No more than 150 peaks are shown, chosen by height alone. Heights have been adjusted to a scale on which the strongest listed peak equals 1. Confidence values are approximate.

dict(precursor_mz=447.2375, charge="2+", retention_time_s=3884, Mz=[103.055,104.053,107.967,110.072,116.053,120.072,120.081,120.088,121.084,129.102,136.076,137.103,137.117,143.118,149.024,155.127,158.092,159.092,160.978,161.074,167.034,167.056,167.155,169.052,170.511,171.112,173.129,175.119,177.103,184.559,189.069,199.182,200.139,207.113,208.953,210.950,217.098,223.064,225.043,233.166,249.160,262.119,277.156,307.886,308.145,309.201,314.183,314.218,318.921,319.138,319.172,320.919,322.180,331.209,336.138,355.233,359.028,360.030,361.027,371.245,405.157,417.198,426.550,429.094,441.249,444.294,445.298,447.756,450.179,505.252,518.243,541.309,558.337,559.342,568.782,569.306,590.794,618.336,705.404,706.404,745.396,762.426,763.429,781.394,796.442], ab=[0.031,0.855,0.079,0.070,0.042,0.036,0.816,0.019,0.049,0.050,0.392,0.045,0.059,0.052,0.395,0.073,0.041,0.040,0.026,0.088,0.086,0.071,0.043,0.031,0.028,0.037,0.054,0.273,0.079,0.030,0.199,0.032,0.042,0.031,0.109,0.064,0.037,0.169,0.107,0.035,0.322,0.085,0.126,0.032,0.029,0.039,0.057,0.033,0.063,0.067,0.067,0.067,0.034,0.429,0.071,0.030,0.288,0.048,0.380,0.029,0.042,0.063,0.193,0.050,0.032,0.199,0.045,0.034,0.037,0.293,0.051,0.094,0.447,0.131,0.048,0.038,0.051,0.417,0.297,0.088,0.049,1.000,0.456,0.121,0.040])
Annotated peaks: 104.05 imm(M), 120.08 imm(F), 121.08 imm(F) isotope, 143.12 internal IG-28, 158.09 y1-17, 161.07 a2, 171.11 internal IG, 175.12 y1, 189.07 b2, 262.12 internal FN, 308.15 a3, 314.18 y3-17, 319.14 internal GFN, 331.21 y3, 336.14 b3, 444.29 y4, 445.30 y4 isotope, 450.18 b4, 541.31 y5-17, 558.34 y5, 559.34 y5 isotope, 705.40 y6, 706.40 y6 isotope, 745.40 y7-17, 762.43 y7, 763.43 y7 isotope
Sequence: MGFNIGVR (99%)
Elemental formula: C39H64N12O10S | Calculated mass: 892.4589 Da | Bonds covered: 6 of 7 | From protein: Trafficking protein particle complex subunit 3 (TRAPPC3, O43617) | Position in protein: 47-54 | Taxon: Homo sapiens | Neutral mass: 892.460 Da | Order not fixed by the main ion series: G6-V7

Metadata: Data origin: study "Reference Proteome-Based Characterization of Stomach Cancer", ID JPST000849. The origin of the sample is Homo sapiens. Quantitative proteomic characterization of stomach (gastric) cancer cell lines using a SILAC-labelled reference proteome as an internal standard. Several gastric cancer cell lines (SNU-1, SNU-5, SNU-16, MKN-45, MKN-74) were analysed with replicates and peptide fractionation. Conditions of this sample: strain: SNU-1; material: cells; health: stomach cancer; fraction: fraction 7. Protease for the digest: trypsin. Acquisition: HCD on Q Exactive.